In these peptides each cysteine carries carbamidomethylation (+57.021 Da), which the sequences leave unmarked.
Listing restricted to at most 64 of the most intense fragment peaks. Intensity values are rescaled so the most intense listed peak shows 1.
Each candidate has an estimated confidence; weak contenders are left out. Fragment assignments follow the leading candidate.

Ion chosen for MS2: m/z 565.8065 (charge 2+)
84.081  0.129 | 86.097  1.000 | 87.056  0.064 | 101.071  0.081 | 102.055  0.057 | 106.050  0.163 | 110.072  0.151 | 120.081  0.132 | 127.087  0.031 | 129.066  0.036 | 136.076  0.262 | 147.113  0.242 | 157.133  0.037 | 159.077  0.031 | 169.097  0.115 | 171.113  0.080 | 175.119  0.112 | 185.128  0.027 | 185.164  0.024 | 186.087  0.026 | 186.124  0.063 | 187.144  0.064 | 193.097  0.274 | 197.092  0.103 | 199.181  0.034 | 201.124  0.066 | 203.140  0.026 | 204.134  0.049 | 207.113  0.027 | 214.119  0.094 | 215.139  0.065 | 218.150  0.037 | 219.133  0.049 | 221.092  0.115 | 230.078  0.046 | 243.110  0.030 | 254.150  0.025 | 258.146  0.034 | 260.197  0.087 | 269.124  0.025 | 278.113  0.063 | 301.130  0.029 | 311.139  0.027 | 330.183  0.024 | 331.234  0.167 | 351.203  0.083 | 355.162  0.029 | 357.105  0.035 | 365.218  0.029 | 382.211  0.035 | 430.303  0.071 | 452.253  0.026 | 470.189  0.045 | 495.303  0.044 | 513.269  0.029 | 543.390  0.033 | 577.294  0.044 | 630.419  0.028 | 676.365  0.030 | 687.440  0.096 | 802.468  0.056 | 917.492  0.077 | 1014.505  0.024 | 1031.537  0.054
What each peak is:
147.113: y1
260.197: y2
331.234: y3
430.303: y4
543.390: y5
630.419: y6
687.440: y7
802.468: y8
917.492: y9
1031.537: y10
214.119: b2
1014.505: y10-17
197.092: b2-17
186.124: a2
157.133: int AL-28
171.113: int VA
185.128: int AL
201.124: int SL
230.078: int ND
258.146: int GSL
84.081: Imm-K-17
86.097: Imm-L/I
87.056: Imm-N
ID: VNDDGSLVALK [very strong, 99%]
PTMs: none
Monoisotopic mass: 1129.5979 Da
Error: +0.5 ppm
Matched intensity: 51%
Bond coverage: 10 of 10
Taxon: Canis lupus
Precursor neutral mass: 1129.598 Da
Order not shown by the fragments: none

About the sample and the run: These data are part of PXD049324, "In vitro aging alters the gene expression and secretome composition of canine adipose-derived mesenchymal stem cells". Taxonomy: Canis lupus familiaris. The protease used was trypsin. Instrument | Q Exactive Plus.